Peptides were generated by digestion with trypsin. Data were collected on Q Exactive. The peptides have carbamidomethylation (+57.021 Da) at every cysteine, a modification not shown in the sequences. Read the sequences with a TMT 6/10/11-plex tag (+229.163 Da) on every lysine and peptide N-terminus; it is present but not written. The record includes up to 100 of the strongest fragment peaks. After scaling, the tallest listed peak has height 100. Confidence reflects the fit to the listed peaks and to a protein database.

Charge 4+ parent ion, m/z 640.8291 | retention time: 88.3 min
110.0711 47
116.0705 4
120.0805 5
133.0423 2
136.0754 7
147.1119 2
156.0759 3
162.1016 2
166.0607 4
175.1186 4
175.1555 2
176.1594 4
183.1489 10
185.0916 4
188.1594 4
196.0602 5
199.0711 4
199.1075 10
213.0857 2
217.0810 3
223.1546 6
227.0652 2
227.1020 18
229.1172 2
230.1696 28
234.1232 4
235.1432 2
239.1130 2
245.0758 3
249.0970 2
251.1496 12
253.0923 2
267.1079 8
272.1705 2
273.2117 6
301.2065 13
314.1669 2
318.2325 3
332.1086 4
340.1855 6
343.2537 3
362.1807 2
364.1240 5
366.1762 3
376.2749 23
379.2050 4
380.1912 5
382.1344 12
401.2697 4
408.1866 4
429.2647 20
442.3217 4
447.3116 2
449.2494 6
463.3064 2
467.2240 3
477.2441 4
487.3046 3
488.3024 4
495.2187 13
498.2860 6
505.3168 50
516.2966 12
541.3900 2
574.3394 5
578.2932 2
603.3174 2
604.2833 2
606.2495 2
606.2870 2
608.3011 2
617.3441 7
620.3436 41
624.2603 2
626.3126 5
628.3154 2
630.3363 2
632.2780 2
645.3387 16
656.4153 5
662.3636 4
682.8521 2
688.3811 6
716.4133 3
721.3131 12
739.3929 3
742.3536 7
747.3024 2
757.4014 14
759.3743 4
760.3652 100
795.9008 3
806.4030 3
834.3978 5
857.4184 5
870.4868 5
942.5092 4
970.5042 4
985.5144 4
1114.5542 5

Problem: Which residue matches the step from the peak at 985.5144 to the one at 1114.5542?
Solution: The spacing of 129.0398 matches glutamate (E), whose residue mass is 129.0426.

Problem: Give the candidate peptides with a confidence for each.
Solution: AQSEDPLPELHEDLHN[Deamidated]EK
Est. probability: 99%

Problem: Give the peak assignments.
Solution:
m/z 110.0711: imm. H
m/z 185.0916: internal-DP-28
m/z 199.0711: internal-SE-18
m/z 199.1075: internal-PE-28
m/z 213.0857: internal-DP
m/z 217.0810: internal-SE
m/z 223.1546: internal-LH-28
m/z 227.0652: internal-ED-18
m/z 227.1020: internal-PE
m/z 229.1172: internal-DL
m/z 230.1696: intact tag
m/z 239.1130: internal-HE-28
m/z 245.0758: internal-ED
m/z 249.0970: internal-HE-18
m/z 251.1496: internal-LH
m/z 253.0923: internal-HN[Deamidated]
m/z 267.1079: internal-HE
m/z 273.2117: a1
m/z 301.2065: b1
m/z 332.1086: internal-SED
m/z 340.1855: internal-LPE
m/z 362.1807: internal-ELH-18
m/z 364.1240: internal-HED-18
m/z 366.1762: internal-DLH
m/z 376.2749: y1
m/z 379.2050: y4^2
m/z 380.1912: internal-ELH
m/z 382.1344: internal-HED
m/z 401.2697: a2
m/z 429.2647: b2
m/z 477.2441: internal-PELH
m/z 487.3046: y2-18
m/z 488.3024: a3
m/z 495.2187: internal-LHED
m/z 498.2860: b3-18
m/z 505.3168: y2
m/z 516.2966: b3
m/z 603.3174: y3-17
m/z 606.2870: internal-PELHE
m/z 617.3441: a4
m/z 620.3436: y3
m/z 626.3126: y8^2
m/z 628.3154: b4-17
m/z 645.3387: b4
m/z 682.8521: y9^2
m/z 721.3131: internal-PELHED
m/z 739.3929: y4-18
m/z 742.3536: b5-18
m/z 757.4014: y4
m/z 760.3652: b5
m/z 795.9008: y11^2
m/z 857.4184: b6
m/z 870.4868: y5
m/z 942.5092: a7
m/z 970.5042: b7
m/z 985.5144: y6
m/z 1114.5542: y7

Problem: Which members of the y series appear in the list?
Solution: y1, y2, y3, y4, y5, y6, y7, y8, y9 and y11.

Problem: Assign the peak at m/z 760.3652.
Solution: The peak at m/z 760.3652 is the ion b5, which here means the first 5 residues (AQSED), charge 1+.

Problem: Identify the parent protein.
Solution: Nesprin-2 (SYNE2, Q8WXH0), residues 5831 to 5848.